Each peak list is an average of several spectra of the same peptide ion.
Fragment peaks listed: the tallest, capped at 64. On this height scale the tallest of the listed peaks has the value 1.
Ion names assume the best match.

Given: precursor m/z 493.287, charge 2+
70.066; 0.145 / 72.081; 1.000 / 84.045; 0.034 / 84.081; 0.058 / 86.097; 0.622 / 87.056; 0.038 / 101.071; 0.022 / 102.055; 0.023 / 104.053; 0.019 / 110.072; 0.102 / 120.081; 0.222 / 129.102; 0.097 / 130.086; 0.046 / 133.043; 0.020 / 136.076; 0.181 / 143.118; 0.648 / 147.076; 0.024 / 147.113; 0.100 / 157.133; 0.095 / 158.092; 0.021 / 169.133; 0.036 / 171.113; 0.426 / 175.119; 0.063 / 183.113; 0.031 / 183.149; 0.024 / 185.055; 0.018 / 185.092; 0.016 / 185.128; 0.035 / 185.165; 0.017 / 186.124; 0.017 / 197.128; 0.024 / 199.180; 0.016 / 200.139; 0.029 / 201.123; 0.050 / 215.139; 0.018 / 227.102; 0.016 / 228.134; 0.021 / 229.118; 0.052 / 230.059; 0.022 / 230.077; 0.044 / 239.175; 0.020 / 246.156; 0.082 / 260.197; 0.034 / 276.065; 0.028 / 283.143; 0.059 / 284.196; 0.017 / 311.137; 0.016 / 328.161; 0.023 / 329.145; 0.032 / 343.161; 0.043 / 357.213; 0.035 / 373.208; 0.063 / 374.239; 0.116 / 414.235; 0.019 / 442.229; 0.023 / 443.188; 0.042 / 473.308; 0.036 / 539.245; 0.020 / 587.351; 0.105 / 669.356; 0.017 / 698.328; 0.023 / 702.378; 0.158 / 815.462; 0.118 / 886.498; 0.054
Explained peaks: 72.081 immonium V | 84.081 immonium K-17 | 86.097 immonium L/I | 87.056 immonium N | 129.102 y1-18 | 130.086 y1-17 | 143.118 a2 | 147.113 y1 | 157.133 int. AL-28 | 171.113 b2 | 185.128 int. AL | 200.139 int. NI-28 | 201.123 int. LD-28 | 228.134 int. NI | 229.118 int. LD | 230.077 int. DN | 260.197 y2 | 284.196 b3 | 328.161 int. NVN | 329.145 int. DNV | 343.161 int. LDN | 357.213 y3-17 | 374.239 y3 | 442.229 int. LDNV | 443.188 int. DNVN | 473.308 y4 | 587.351 y5 | 702.378 y6 | 815.462 y7 | 886.498 y8
First choice: VALDNVNIK 99%
PTMs: none | Elemental formula: C43H76N12O14 | Matched intensity: 74% | Bond coverage: 8 of 8 | Protein's organism: Escherichia coli | Stretches of unproven order: none

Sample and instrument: Species of origin: Escherichia coli. Precursors were fragmented using HCD.